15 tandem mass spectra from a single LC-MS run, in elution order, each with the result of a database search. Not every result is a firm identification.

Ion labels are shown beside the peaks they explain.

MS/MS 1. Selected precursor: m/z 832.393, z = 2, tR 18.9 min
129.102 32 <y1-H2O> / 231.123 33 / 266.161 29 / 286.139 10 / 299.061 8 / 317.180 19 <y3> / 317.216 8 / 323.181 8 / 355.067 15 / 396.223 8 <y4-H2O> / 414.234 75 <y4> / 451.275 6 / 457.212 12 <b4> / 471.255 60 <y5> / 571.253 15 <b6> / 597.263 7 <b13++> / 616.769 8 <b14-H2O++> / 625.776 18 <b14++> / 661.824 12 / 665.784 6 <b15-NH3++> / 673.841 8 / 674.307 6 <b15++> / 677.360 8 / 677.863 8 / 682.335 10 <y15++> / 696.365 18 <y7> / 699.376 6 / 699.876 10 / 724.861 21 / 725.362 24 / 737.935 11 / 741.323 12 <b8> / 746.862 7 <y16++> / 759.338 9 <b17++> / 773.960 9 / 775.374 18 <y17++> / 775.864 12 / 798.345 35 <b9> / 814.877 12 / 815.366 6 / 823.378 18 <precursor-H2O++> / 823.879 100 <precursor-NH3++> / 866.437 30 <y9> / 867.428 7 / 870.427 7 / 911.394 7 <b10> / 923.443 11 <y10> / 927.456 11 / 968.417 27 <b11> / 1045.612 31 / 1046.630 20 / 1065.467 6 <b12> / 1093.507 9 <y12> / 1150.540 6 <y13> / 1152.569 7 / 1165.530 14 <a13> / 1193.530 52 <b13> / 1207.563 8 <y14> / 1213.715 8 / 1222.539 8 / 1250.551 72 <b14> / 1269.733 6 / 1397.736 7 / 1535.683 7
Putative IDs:
1) NGERGGP[Oxidation]GGP[Oxidation]GPQGPP[Oxidation]GK - 75%
2) something else - 25%

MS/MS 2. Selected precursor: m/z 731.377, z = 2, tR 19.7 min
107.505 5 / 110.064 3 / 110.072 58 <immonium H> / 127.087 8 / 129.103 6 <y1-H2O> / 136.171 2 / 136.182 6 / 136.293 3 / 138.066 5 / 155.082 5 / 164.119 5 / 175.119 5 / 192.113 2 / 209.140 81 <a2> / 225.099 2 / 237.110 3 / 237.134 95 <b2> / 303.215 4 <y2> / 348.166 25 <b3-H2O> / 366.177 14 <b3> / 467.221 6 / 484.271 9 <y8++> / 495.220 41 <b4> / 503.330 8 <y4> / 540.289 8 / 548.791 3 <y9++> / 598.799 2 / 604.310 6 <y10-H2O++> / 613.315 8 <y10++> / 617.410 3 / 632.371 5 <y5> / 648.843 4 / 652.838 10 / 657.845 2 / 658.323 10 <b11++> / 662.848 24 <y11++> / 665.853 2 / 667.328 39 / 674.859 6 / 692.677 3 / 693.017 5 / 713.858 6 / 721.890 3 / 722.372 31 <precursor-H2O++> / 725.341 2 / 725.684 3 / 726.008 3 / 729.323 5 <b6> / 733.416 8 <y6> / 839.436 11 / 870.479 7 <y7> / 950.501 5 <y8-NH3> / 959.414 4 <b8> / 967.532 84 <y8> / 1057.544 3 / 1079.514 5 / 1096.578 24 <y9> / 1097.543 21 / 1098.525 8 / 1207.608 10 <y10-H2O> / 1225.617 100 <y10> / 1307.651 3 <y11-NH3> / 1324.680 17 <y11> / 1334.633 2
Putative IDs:
1) HVEEPHTETVRK - 99%

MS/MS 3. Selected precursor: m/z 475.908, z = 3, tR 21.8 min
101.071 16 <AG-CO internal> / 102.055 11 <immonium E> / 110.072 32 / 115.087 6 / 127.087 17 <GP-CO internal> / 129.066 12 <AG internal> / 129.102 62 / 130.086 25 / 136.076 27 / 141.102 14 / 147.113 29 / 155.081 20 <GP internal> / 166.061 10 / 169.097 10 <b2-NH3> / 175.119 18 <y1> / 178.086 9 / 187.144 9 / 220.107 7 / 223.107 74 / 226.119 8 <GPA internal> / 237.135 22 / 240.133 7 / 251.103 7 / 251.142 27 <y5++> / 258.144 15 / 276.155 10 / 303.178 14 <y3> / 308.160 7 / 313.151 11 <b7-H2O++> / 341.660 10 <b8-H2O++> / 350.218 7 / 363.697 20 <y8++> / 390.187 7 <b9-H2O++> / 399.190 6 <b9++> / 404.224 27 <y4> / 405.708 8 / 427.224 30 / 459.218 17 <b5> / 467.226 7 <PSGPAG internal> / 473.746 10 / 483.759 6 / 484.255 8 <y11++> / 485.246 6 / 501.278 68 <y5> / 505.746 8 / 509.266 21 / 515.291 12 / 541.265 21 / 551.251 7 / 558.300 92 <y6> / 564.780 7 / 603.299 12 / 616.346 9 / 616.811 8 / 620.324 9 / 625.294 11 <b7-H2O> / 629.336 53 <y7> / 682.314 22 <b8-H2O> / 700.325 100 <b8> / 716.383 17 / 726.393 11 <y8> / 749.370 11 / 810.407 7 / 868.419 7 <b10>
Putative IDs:
1) KGESGPSGPAGPTGAR - 99%

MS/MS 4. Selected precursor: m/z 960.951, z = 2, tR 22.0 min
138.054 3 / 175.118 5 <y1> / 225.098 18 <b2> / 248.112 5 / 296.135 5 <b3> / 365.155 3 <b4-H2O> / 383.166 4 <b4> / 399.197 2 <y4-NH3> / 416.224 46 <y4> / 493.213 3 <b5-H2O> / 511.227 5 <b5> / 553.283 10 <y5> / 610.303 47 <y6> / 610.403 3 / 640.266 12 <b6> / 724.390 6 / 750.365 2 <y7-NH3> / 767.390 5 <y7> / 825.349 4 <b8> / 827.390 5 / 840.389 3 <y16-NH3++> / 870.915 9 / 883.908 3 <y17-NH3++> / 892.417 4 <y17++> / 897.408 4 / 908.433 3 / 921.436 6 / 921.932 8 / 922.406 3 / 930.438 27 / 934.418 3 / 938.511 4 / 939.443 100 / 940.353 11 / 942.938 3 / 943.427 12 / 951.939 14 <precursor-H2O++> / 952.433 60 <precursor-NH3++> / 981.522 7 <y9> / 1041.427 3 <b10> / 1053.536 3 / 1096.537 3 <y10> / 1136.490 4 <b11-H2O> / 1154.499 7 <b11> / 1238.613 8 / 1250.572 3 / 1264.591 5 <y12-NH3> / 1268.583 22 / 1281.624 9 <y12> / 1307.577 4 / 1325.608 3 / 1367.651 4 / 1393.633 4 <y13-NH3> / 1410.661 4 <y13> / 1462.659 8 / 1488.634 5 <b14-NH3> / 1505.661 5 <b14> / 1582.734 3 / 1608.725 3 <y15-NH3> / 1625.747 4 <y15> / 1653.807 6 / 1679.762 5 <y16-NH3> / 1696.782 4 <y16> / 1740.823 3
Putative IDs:
1) HSASQEGQDTIR[Deamidated]GHPGSR - 90%

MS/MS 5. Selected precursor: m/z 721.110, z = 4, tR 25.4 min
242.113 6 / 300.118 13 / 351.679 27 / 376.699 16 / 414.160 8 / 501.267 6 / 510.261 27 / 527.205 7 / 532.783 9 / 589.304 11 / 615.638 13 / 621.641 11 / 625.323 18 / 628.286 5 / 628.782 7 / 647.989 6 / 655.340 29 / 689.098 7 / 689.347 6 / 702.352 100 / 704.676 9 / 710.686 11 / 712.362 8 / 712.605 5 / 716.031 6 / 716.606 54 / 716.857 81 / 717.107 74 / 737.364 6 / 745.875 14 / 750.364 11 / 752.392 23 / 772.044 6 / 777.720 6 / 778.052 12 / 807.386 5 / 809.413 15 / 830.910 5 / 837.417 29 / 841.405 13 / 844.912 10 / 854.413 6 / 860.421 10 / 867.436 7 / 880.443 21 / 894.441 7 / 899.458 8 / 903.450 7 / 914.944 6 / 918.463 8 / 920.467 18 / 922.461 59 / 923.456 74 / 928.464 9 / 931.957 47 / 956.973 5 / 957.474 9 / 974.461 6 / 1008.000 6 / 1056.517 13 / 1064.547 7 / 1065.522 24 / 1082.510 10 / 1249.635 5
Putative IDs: no reliable match

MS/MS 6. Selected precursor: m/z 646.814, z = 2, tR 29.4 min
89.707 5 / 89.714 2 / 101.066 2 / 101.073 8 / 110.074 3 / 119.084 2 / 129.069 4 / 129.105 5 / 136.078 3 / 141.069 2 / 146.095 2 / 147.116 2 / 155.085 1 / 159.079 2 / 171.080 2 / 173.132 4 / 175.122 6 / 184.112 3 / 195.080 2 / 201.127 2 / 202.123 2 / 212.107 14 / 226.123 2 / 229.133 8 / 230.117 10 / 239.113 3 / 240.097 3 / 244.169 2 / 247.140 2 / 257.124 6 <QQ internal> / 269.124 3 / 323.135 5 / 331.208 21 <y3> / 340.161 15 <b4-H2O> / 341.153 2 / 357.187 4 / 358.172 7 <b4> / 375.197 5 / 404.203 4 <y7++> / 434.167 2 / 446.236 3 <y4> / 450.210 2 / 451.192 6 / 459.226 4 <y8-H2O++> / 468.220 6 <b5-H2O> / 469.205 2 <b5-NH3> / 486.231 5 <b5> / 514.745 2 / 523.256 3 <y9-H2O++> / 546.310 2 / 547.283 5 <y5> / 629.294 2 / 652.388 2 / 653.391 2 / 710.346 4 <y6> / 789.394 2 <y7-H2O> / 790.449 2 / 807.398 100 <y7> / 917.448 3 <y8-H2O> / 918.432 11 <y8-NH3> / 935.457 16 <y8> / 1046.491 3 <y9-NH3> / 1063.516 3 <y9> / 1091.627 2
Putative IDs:
1) AGTQQPYTDGVR - 99%

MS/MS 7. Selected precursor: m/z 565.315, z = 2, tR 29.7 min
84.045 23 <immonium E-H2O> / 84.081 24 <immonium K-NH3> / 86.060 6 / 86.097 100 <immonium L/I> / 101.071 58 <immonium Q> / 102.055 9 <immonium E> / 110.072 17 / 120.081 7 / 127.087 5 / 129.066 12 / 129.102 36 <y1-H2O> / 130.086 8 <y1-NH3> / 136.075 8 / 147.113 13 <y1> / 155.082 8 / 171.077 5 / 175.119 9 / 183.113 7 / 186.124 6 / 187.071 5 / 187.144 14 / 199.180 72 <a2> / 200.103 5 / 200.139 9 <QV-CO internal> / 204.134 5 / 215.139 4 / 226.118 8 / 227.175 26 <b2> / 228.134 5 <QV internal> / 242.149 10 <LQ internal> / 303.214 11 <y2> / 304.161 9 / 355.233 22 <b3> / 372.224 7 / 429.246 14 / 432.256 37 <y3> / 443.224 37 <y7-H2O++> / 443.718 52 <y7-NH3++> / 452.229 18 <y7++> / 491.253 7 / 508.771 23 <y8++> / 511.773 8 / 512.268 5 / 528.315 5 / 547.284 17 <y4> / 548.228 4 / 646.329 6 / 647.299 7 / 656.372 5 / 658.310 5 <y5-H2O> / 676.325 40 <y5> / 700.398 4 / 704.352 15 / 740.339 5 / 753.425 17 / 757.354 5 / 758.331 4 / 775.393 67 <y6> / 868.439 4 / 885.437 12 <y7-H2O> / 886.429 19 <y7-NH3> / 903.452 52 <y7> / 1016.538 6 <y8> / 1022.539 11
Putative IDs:
1) LLQVEDERK - 99%

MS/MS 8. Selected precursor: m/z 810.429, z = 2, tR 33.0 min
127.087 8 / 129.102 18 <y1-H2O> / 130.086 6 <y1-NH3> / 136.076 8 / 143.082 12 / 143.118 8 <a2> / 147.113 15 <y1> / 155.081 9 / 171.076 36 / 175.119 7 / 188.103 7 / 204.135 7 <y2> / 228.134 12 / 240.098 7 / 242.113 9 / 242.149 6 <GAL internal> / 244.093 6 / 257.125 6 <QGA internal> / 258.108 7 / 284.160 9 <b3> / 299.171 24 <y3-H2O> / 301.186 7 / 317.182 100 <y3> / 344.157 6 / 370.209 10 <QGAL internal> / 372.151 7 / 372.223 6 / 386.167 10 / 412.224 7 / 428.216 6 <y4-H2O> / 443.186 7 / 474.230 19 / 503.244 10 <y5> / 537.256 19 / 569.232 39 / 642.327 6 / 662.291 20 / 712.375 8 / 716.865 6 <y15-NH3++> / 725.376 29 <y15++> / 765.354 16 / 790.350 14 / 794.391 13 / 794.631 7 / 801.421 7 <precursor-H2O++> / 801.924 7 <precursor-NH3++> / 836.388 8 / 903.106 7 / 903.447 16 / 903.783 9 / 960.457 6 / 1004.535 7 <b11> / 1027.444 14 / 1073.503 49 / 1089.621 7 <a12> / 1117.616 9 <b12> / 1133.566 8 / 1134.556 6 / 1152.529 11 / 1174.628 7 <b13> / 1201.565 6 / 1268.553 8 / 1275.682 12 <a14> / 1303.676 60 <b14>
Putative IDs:
1) GLP[Oxidation]GPRGPQGALGEP[Oxidation]GK - 70%
2) something else - 30%

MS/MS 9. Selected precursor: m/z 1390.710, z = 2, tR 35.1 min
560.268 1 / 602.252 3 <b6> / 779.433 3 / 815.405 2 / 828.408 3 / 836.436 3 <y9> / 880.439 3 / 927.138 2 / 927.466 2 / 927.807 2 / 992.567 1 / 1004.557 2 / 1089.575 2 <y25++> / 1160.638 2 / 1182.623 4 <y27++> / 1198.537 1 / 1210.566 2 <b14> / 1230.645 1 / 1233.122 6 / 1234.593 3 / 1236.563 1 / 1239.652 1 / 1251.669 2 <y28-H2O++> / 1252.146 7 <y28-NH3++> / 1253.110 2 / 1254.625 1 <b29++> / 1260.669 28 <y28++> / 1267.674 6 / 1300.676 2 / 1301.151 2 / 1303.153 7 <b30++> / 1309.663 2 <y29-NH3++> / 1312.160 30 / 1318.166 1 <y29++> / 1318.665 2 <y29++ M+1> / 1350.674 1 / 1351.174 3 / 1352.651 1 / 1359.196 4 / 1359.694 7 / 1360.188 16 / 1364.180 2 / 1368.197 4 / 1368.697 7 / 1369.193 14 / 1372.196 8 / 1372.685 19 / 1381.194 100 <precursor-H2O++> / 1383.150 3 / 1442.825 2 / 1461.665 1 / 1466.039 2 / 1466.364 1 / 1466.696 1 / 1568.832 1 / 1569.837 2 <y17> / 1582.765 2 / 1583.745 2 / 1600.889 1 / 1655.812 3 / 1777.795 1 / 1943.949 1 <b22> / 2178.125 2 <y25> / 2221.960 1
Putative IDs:
1) SGDRGETGPAGPAGPVGPVGARGPAGPQGPR isolated at M+1 - 80%
2) something else - 20%

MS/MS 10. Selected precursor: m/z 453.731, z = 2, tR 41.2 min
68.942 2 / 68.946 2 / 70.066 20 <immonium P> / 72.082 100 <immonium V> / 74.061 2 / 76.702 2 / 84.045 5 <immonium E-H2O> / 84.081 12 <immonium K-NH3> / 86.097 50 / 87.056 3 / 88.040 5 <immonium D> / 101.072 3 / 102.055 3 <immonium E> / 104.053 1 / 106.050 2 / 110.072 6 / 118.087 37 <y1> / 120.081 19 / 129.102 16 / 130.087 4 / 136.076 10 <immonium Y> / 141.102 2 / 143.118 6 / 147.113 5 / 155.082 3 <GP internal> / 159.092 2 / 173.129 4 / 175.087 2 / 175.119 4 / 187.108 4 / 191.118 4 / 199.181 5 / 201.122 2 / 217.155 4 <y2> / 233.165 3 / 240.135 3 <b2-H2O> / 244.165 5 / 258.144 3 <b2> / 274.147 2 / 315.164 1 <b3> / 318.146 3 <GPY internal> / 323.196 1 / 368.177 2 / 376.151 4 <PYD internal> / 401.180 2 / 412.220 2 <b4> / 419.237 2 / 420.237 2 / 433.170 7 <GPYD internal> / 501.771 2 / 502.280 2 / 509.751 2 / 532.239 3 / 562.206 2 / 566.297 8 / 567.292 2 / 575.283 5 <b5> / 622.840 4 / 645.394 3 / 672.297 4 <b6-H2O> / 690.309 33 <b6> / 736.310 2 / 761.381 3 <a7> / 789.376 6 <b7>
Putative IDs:
1) KEGPYDVV - 99%

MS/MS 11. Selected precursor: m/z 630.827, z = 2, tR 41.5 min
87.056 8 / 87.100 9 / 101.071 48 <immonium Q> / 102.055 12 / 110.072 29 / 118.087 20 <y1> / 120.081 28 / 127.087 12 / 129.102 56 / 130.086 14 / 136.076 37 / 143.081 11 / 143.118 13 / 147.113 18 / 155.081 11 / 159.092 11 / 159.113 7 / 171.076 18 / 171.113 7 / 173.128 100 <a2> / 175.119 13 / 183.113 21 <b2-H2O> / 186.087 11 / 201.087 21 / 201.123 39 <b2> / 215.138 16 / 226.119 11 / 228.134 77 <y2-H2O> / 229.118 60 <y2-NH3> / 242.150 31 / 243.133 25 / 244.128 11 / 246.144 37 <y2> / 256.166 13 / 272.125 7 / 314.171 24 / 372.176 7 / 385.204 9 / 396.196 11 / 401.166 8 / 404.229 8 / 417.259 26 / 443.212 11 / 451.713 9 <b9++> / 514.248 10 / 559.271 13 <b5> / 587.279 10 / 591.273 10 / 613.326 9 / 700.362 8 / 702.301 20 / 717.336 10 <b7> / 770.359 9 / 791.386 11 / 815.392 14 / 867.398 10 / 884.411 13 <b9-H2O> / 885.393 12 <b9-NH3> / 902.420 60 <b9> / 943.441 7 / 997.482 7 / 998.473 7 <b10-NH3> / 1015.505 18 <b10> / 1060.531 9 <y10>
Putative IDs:
1) SLDKDGTGQIQV - 99%

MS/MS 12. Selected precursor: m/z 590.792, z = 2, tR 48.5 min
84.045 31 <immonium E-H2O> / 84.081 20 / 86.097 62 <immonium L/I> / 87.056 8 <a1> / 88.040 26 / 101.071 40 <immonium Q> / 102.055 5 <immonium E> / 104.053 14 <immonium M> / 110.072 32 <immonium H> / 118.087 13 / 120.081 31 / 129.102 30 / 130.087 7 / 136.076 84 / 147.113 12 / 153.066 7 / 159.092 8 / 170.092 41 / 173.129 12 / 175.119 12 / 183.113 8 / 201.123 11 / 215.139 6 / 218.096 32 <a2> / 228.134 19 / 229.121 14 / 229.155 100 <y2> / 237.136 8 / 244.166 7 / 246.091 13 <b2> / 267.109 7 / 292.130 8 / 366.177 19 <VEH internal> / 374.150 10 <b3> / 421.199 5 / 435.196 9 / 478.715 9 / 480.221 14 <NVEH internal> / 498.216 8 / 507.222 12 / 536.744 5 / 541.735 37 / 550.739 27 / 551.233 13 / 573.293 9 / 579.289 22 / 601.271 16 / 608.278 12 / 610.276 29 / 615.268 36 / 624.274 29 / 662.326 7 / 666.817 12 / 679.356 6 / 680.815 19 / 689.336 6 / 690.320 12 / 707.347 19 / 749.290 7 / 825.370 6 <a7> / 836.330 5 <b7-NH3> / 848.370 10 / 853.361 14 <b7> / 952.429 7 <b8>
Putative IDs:
1) NMQNVEHVPL - 40%
2) something else - 60%

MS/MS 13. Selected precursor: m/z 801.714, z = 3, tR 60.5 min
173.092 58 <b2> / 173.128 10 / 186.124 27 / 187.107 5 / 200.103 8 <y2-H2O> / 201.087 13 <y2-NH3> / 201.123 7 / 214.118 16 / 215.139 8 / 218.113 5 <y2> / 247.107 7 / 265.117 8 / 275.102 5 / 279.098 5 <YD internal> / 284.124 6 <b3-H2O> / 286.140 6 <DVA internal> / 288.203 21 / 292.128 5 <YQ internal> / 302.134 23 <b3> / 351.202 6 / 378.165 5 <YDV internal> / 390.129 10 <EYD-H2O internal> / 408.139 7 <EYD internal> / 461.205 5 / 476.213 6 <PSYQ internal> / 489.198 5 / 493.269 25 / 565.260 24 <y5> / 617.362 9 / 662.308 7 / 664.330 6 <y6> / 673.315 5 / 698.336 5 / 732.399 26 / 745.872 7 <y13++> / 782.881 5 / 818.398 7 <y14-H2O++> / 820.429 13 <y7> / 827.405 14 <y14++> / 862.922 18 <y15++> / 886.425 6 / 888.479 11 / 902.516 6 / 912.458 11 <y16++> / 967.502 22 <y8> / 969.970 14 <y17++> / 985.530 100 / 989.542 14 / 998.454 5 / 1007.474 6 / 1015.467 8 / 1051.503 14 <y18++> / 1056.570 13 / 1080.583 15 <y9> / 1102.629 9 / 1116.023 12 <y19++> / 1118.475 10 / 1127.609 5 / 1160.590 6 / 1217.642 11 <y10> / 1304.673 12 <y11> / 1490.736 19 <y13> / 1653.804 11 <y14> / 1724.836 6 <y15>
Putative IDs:
1) TAEYDVAYGESHLFRVPSYQA - 99%

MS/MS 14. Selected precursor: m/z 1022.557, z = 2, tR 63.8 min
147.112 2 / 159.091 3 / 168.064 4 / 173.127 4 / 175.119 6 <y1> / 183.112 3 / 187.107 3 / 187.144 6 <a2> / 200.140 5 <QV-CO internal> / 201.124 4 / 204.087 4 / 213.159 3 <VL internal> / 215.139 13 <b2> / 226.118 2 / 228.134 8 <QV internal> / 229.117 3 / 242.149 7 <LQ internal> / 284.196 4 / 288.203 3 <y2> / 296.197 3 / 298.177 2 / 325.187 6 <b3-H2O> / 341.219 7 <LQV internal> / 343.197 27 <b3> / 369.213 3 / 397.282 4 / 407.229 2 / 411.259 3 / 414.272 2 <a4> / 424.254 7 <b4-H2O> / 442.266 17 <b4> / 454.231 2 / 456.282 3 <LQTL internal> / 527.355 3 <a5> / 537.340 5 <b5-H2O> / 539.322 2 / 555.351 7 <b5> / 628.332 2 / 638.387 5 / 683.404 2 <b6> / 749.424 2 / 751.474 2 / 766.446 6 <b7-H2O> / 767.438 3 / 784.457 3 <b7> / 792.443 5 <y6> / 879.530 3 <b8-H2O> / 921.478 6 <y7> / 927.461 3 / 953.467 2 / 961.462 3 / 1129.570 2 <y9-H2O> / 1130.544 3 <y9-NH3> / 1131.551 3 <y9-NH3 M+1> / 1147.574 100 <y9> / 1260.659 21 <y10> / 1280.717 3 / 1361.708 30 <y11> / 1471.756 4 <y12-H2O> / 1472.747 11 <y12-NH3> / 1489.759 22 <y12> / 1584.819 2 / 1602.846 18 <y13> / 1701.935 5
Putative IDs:
1) TLQVLQTLPEENYQVLR - 99%

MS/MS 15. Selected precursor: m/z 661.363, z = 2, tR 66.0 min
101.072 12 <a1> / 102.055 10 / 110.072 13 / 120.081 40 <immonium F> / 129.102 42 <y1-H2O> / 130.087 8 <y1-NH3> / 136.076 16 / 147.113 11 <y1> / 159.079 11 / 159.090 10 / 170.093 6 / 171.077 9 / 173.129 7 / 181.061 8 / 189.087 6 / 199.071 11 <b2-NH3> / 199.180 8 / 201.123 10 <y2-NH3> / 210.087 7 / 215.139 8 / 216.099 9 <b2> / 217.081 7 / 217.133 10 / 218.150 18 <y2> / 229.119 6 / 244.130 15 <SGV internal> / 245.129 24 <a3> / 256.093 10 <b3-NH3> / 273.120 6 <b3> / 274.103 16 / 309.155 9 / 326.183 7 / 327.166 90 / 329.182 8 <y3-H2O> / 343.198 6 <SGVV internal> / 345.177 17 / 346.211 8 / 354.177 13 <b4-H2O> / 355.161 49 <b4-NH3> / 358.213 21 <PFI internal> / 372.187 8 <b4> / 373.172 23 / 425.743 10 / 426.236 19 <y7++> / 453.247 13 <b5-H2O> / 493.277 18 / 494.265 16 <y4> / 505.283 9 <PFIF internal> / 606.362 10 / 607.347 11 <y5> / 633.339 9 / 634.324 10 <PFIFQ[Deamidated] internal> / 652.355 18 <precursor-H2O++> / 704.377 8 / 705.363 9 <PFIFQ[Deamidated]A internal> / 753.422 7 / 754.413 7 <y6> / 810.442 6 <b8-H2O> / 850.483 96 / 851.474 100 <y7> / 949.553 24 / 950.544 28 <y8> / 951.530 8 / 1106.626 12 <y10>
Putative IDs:
1) QSGVVPFIFQ[Deamidated]AK - 55%
2) Q[Deamidated]SGVVPFIFQAK - 5%
3) something else - 40%

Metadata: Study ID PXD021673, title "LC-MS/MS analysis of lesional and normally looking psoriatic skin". Species of origin: Homo sapiens. Label-free proteomics of skin biopsies comparing lesional and normally looking (uninvolved) skin of plaque psoriasis patients with skin of healthy volunteers. Each patient gave a paired lesional and uninvolved biopsy; volunteers gave one biopsy each (5 per group). Differentially expressed proteins were examined for metabolic changes and estrogen-responsive proteins. Recorded for this sample: material: healthy skin; clinical group: healthy volunteer. Proteolysis: trypsin. Mass spectrometer Q Exactive, fragmentation HCD.